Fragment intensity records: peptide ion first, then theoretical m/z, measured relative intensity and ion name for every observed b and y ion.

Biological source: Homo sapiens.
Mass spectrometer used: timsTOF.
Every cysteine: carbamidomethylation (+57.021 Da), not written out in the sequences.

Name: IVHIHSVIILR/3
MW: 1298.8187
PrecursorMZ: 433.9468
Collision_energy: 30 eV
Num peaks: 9
288.203 100 y2
350.219 53 b3
401.287 41 y3
463.303 21 b4
514.371 68 y4
613.440 70 y5
700.472 73 y6
837.531 67 y7
950.615 56 y8

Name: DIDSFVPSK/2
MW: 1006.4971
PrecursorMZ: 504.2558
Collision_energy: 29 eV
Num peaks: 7
234.145 47 y2
331.198 100 y3
430.266 49 y4
577.334 10 y5
664.366 63 y6
677.314 41 b6
779.393 84 y7

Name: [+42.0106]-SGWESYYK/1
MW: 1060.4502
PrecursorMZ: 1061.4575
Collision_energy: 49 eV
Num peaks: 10
310.176 69 y2
373.151 75 b3
473.239 58 y3
502.193 100 b4
560.271 86 y4
589.225 56 b5
689.314 34 y5
752.289 64 b6
915.352 26 b7
932.415 20 y7

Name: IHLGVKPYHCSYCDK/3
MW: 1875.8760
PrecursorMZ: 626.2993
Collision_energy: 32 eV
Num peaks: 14
251.150 68 b2
364.234 68 b3
422.170 65 y3
523.301 66 b9 2+
648.419 63 b6
672.266 94 y5
679.287 76 y10 2+
728.821 73 y11 2+
757.332 87 y12 2+
813.874 87 y13 2+
865.893 100 b14 2+
908.535 51 b8
969.355 51 y7
1132.419 52 y8

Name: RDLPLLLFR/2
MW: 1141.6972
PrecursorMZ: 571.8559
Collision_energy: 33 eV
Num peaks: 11
272.135 77 b2
385.219 79 b3
435.271 69 y3
548.355 56 y4
595.356 71 b5
661.440 66 y5
708.440 98 b6
758.492 80 y6
821.524 59 b7
871.576 100 y7
968.593 43 b8

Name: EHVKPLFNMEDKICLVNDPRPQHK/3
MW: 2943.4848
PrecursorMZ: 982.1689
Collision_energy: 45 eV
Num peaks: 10
267.109 34 b2
494.272 34 b4
762.437 100 y6
791.408 34 b13 2+
927.966 51 b15 2+
977.500 42 b16 2+
991.507 40 y8
1034.521 23 b17 2+
1092.035 58 b18 2+
1290.165 52 y21 2+

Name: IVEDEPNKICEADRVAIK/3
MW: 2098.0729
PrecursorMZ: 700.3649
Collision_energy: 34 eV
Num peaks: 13
342.202 36 b3
457.229 33 b4
586.272 52 b5
586.404 61 y5
701.430 74 y6
757.411 100 y13 2+
772.468 93 y7
901.510 58 y8
920.449 63 b16 2+
925.463 24 b8
943.967 39 y16 2+
993.502 50 y17 2+
1174.625 32 y10